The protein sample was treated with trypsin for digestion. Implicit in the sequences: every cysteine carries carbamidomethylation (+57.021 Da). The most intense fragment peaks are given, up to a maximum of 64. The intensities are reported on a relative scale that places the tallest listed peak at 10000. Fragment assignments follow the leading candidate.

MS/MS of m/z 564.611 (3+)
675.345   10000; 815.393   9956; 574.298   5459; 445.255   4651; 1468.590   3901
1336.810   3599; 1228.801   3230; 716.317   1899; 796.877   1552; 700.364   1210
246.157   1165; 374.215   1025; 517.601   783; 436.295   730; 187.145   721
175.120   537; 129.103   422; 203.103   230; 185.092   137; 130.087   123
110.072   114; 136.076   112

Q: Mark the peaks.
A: 175.120 -> y1 +R | 246.157 -> y2 +A | 374.215 -> y3 +Q | 445.255 -> y4 +A | 574.298 -> y5 +E | 675.345 -> y6 +T | 796.877 -> y14 2+ | 700.364 -> b6 | 815.393 -> b7 +D | 185.092 -> internal-TT-H2O | 203.103 -> internal-TT

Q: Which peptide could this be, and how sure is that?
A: VSIRDEDTTTEAQAR
Certainty: high
Not ruled out: none in contention